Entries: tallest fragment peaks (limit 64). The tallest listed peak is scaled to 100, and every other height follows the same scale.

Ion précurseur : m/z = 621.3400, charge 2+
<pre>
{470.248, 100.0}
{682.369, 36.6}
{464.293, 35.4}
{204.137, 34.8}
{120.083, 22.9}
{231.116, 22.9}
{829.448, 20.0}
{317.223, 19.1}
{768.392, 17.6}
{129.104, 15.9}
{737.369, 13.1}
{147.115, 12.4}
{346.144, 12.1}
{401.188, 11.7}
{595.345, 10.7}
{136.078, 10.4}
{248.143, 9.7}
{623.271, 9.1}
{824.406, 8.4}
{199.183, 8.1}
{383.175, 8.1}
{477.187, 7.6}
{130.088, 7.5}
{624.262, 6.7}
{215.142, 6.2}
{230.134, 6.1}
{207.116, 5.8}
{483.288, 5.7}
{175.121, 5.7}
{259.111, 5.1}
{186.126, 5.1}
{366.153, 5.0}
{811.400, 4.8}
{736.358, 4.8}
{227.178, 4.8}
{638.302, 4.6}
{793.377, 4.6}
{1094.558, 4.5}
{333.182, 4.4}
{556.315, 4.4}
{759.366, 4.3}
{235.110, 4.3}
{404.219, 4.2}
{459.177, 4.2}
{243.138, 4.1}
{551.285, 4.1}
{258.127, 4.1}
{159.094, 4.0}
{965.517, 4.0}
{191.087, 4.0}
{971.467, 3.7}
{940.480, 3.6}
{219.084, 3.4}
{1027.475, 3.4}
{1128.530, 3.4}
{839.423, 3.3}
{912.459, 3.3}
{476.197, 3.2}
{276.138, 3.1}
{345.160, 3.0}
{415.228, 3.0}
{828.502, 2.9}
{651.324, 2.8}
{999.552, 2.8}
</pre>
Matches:
- [Carbamyl]-LKQFSMFLGK, very high, 99%
Modified residues: carbamylation on the N-terminus
Elemental formula: C58H92N14O14S
Calculated monoisotopic mass: 1240.6638 Da
Protein match: Glutathione S-transferase Mu 3 (GSTM3, P21266)
Position in protein: 139-148
Protein's organism: Homo sapiens
Order not shown by the fragments: L1-F4, S5-M6
Peak identities: 120.083 (F immonium), 129.104 (a1), 130.088 (y1-NH3), 147.115 (y1), 186.126 (y2-H2O), 191.087 (int SM-CO), 204.137 (y2), 207.116 (int FS-CO), 219.084 (int SM), 235.110 (int FS), 248.143 (int QF-CO), 276.138 (int QF), 317.223 (y3), 366.153 (int FSM), 464.293 (y4), 470.248 (y8-H2O++), 682.369 (y6), 940.480 (y8-NH3)

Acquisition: Source species: Homo sapiens. Fragmentation = HCD.